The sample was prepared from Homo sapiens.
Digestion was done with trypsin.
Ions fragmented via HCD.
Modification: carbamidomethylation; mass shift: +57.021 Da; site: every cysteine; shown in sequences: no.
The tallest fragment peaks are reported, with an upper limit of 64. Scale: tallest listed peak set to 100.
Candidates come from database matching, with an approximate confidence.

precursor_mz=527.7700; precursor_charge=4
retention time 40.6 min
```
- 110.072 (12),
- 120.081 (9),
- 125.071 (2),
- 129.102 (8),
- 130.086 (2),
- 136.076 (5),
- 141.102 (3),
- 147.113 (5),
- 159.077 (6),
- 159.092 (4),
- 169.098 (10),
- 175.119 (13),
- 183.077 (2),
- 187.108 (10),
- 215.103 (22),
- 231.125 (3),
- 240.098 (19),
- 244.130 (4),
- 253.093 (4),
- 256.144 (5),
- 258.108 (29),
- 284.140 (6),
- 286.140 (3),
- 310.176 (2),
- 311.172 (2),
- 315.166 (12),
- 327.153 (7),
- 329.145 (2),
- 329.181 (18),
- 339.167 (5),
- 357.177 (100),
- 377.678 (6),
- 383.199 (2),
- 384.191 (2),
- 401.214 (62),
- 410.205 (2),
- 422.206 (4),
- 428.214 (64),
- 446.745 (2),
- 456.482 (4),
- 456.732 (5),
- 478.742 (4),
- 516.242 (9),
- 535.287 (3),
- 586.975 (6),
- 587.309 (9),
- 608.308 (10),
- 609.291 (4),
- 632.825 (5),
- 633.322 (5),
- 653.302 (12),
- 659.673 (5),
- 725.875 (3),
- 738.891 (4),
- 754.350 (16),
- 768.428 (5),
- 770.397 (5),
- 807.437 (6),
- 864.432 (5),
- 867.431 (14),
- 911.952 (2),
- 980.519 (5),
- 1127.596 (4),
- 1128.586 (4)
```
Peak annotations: 175.119 [y1 +R]; 401.214 [y3 +PE]; 516.242 [y4 +D]; 653.302 [y5 +H]; 327.153 [y5^2]; 754.350 [y6 +T]; 377.678 [y6^2]; 867.431 [y7 +L]; 980.519 [y8 +I]; 1127.596 [y9 +F]; 632.825 [y10^2 +H]; 770.397 [y12^2 +M(ox)K]; 911.952 [y14^2 +PW]; 608.308 [y14^3]; 456.482 [y14^4]; 215.103 [b2 +VD]; 286.140 [b3 +A]; 384.191 [y3-NH3]; 187.108 [a2]; 110.072 [imm. H]; 120.081 [imm. F]; 159.092 [imm. W]; 456.732 [y14^4+i]; 633.322 [y10^2+i]
Candidate peptides: {"VDAPWM(ox)KHFILTHDPER": "good, 90%"}
Formula: C96H142N26O26S | Precursor error: +9.5 ppm | Neutral mass: 2107.051 Da | Stretches of unproven order: V1-D2, P4-W5, M6-K7, P15-E16